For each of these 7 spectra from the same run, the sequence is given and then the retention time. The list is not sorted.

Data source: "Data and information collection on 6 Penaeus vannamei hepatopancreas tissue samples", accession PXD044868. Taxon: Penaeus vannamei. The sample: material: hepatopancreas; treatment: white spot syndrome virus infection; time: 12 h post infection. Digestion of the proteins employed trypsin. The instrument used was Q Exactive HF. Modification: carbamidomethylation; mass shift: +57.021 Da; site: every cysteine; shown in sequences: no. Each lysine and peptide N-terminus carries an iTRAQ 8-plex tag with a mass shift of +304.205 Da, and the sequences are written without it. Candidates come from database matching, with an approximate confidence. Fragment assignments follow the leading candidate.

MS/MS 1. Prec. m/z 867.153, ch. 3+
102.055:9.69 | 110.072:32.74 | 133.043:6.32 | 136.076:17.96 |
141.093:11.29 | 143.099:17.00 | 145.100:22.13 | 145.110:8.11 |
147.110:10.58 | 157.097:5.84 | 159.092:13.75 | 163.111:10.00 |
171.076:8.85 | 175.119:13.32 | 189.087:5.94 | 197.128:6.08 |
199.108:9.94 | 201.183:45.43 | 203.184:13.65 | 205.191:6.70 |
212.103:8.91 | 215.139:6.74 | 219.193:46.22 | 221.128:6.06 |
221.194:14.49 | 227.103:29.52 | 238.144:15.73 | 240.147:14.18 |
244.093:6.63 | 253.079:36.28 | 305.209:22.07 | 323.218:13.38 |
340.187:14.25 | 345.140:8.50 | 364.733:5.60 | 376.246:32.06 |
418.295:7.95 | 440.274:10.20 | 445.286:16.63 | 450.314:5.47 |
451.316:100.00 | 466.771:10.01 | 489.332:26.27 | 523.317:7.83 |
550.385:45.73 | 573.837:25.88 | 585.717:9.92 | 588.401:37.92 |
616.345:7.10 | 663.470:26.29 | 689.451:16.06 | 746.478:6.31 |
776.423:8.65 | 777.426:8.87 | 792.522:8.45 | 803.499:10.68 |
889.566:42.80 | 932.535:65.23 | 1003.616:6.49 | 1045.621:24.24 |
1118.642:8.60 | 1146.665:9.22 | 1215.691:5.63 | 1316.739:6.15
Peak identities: 102.055 [imm E], 171.076 [internal-TS-H2O], 189.087 [internal-TS], 197.128 [internal-IT-H2O], 199.108 [internal-PE-CO], 212.103 [internal-NP], 215.139 [internal-IT], 227.103 [internal-PE], 244.093 [internal-GGE], 340.187 [internal-PEL], 345.140 [internal-TGGE], 376.246 [b1], 445.286 [y5²⁺], 451.316 [y1], 489.332 [b2], 550.385 [y2], 588.401 [b3], 663.470 [y3], 689.451 [b4], 746.478 [b5], 792.522 [y4], 803.499 [b6], 889.566 [y5], 932.535 [b7], 1003.616 [y6], 1045.621 [b8], 1118.642 [y7], 1146.665 [b9], 1215.691 [b10-H2O], 1316.739 [b11-H2O]
Suggested sequence: ALVTGGEITSTFDNPELVK
Estimated probability: 0.99
Retention time: 49.9 min

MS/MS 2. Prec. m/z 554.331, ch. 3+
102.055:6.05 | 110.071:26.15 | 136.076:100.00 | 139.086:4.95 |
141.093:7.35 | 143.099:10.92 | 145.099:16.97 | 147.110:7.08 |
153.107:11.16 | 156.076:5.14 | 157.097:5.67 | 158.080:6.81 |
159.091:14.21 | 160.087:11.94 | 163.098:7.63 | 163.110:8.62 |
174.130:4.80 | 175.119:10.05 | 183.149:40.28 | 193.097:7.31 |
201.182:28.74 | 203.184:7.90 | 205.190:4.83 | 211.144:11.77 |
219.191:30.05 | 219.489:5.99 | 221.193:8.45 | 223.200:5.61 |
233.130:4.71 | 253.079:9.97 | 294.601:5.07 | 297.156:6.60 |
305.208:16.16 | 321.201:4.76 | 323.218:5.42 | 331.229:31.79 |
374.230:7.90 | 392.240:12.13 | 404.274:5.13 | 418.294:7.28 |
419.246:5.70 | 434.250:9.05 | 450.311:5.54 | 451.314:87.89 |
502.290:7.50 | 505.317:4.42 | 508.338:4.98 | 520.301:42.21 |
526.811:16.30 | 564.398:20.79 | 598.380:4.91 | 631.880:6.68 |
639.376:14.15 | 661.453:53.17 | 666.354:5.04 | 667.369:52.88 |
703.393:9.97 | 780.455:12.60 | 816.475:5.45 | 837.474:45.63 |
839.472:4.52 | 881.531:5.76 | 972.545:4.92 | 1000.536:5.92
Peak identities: 136.076 [imm Y], 183.149 [internal-PI-CO], 211.144 [internal-PI], 331.229 [y3²⁺], 392.240 [b1], 451.314 [y1], 502.290 [b2-H2O], 520.301 [b2], 564.398 [y2], 639.376 [a3], 661.453 [y3], 667.369 [b3], 780.455 [b4], 837.474 [b5], 881.531 [y5], 972.545 [a6], 1000.536 [b6]
Suggested sequence: SQFIGYPIK
Estimated probability: 0.99
Retention time: 40.8 min

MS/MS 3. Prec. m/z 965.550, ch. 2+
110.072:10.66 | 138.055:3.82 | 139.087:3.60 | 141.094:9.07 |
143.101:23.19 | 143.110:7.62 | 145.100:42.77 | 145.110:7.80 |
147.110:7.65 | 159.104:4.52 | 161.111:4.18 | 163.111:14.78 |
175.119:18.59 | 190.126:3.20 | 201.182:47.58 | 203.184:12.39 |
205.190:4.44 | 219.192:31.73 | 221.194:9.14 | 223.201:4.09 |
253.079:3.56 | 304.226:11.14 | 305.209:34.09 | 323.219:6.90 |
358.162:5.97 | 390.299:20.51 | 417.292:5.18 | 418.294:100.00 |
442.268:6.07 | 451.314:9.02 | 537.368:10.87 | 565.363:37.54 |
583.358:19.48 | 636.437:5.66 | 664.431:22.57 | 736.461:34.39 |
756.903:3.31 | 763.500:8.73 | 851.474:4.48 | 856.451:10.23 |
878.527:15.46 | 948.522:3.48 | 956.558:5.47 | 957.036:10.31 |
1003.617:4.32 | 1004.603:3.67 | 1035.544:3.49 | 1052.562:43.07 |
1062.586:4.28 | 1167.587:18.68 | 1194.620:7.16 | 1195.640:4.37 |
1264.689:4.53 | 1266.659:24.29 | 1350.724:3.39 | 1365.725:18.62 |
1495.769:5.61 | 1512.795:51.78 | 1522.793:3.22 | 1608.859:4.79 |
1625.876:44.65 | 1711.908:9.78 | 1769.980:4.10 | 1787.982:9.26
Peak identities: 175.119 [y1], 305.209 [intact tag], 390.299 [a1], 418.294 [b1], 537.368 [a2], 565.363 [b2], 636.437 [a3], 664.431 [b3], 736.461 [y3], 756.903 [y10²⁺], 763.500 [b4], 878.527 [b5], 957.036 [precursor-NH3²⁺], 1035.544 [y6-NH3], 1052.562 [y6], 1062.586 [b7-NH3], 1167.587 [y7], 1194.620 [b8], 1266.659 [y8], 1365.725 [y9], 1495.769 [y10-NH3], 1512.795 [y10]
Suggested sequence: IFVVDSNDKER
Estimated probability: 0.99
Retention time: 36.3 min

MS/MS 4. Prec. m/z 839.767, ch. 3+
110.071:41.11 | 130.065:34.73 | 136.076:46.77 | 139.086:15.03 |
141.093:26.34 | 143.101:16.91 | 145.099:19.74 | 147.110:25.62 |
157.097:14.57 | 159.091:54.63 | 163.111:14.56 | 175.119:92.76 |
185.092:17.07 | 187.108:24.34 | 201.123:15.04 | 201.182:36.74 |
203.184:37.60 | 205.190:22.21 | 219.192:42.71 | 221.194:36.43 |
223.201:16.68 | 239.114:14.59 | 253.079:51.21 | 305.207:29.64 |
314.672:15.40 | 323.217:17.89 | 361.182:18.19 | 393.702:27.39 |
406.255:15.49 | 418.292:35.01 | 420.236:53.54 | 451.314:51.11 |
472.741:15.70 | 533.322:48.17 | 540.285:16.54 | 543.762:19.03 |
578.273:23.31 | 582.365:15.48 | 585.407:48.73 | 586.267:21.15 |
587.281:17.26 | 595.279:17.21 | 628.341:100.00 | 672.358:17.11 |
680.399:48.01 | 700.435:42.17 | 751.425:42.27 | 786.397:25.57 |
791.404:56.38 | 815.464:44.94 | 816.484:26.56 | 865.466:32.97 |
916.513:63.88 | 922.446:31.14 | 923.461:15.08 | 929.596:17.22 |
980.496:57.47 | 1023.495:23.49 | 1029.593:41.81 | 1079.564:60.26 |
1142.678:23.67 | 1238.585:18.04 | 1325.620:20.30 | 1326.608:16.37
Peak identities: 136.076 [imm Y], 175.119 [y1], 314.672 [y6²⁺], 361.182 [y3], 420.236 [b1], 533.322 [b2], 628.341 [y6], 680.399 [b3], 751.425 [b4], 791.404 [y7], 865.466 [b5], 922.446 [y8], 980.496 [b6], 1023.495 [y9], 1079.564 [b7], 1238.585 [y12], 1325.620 [y13]
Suggested sequence: DLFANN[Deamidated]VLSGGTTMYPGIADR
Estimated probability: 0.85
Retention time: 53.2 min

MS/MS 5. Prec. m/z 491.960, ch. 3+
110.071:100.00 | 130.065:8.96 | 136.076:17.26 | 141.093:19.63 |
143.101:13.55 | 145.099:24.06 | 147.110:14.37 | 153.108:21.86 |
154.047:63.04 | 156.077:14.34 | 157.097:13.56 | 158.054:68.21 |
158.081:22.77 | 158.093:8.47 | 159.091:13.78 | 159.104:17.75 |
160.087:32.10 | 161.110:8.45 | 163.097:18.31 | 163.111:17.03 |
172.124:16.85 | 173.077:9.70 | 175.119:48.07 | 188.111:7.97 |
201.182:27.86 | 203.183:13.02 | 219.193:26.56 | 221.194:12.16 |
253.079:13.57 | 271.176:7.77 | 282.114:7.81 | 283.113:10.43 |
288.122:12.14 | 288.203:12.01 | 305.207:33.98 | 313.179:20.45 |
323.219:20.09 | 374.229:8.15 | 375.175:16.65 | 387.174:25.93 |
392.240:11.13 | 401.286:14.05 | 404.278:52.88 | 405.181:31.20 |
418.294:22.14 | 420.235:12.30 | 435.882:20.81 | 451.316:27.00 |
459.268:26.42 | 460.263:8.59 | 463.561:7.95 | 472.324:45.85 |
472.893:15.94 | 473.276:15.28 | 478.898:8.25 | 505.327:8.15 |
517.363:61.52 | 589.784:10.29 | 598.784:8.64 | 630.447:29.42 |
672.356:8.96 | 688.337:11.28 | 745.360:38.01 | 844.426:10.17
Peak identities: 158.093 [y1-NH3], 175.119 [y1], 404.278 [b1], 459.268 [y5], 517.363 [b2], 630.447 [b3], 688.337 [y8], 745.360 [y9], 844.426 [y10]
Suggested sequence: VLIVGGGDGGVAR
Estimated probability: 0.99
Retention time: 38.3 min

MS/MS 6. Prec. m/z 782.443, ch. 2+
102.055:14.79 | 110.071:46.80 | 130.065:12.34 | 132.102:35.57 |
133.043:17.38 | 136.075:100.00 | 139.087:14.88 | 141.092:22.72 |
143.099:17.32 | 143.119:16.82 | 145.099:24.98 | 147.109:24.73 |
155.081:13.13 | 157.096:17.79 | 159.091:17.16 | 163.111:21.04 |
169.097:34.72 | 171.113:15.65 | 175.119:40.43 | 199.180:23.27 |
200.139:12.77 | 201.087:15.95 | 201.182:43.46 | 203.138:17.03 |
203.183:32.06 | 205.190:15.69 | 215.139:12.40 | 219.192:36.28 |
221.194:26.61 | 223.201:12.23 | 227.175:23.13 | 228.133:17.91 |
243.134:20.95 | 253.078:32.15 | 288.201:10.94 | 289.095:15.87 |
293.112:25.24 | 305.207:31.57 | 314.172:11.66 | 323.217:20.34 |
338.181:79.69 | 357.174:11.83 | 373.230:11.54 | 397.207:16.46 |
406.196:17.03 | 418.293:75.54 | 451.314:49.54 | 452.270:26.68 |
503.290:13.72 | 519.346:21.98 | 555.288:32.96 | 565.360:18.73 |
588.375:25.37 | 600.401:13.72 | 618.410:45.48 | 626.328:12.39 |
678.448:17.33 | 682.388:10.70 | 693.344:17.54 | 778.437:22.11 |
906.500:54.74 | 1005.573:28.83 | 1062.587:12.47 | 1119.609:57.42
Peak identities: 102.055 [imm E], 132.102 [y1], 133.043 [imm C(cam)], 203.138 [y2], 228.133 [internal-GGI], 314.172 [y3-H2O], 357.174 [internal-GGIE], 418.293 [b1], 519.346 [b2], 600.401 [b3-H2O], 618.410 [b3], 778.437 [b4], 906.500 [b5], 1005.573 [b6], 1062.587 [b7], 1119.609 [b8]
Suggested sequence: ITVCQVGGIEAL
Estimated probability: 0.99
Retention time: 51.1 min

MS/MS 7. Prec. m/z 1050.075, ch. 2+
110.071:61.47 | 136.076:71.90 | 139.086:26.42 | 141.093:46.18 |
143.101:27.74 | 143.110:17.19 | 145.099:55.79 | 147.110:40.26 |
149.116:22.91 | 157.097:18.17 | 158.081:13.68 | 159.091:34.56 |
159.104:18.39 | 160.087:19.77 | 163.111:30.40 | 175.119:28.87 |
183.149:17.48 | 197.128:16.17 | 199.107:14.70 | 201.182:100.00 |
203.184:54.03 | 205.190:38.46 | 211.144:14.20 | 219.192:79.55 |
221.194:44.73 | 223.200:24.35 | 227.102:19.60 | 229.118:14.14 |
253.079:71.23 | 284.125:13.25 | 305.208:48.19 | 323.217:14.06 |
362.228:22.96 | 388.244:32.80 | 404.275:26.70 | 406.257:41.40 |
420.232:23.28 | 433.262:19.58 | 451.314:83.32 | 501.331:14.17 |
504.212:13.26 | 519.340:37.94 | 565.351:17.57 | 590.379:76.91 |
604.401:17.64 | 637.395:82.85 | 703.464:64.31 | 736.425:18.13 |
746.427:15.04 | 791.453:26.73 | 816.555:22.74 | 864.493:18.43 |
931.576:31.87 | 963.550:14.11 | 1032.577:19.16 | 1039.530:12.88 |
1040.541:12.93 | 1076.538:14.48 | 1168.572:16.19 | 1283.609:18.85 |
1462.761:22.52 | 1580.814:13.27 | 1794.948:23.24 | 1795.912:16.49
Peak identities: 159.091 [imm W], 406.257 [b1], 451.314 [y1], 501.331 [b2-H2O], 519.340 [b2], 590.379 [b3], 637.395 [y2], 703.464 [b4], 816.555 [b5], 931.576 [b6], 1039.530 [y6], 1040.541 [y6+i], 1168.572 [y7], 1283.609 [y8], 1462.761 [b11], 1580.814 [y11]
Suggested sequence: TLALIDEGETDWK
Estimated probability: 0.99
Retention time: 50.0 min